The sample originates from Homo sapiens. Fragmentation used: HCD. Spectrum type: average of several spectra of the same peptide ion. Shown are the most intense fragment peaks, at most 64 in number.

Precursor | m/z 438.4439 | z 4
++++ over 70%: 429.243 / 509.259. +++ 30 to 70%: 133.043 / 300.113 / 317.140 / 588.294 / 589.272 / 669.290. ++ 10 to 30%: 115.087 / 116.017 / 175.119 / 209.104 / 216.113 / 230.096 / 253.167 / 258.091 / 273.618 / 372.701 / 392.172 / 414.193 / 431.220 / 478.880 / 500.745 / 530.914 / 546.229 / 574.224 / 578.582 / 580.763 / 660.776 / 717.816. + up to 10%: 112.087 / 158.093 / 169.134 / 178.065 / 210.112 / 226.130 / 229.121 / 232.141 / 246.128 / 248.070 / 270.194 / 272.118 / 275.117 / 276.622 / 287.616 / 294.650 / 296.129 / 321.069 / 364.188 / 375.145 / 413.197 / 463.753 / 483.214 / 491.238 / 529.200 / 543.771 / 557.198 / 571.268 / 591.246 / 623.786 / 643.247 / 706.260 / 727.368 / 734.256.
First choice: C[+57.0215]RPC[+57.0215]C[+57.0215]C[+57.0215]LRPVC[+57.0215]GR [near certain]
PTMs: carbamidomethylation on C1, carbamidomethylation on C4, carbamidomethylation on C5, carbamidomethylation on C6 and carbamidomethylation on C11 | Elemental formula: C66H115N27O19S5 | Calculated mass: 1749.7466 Da | Explained intensity: 78% | Bonds covered: 12 of 12 | Order not shown by the fragments: none
Labelled peaks:
- imm. R-NH3, 112.087
- a1, 133.043
- y1-NH3, 158.093
- y1, 175.119
- internal-PC[+57.0215]-CO, 230.096
- y2, 232.141
- internal-PC[+57.0215], 258.091
- internal-LR, 270.194
- b4++, 287.616
- y5++, 294.650
- b2-NH3, 300.113
- b2, 317.140
- internal-C[+57.0215]C[+57.0215], 321.069
- y6-NH3++, 364.188
- y6++, 372.701
- y3-NH3, 375.145
- y3, 392.172
- b3, 414.193
- y7++, 429.243
- y11+++, 478.880
- y4, 491.238
- y8-NH3++, 500.745
- y8++, 509.259
- y12+++, 530.914
- a4, 546.229
- b4-NH3, 557.198
- y5-NH3, 571.268
- b4, 574.224
- y9-NH3++, 580.763
- y5, 588.294
- y9++, 589.272
- y10-NH3++, 660.776
- y10++, 669.290
- a5, 706.260
- y11++, 717.816
- y6-NH3, 727.368
- b5, 734.256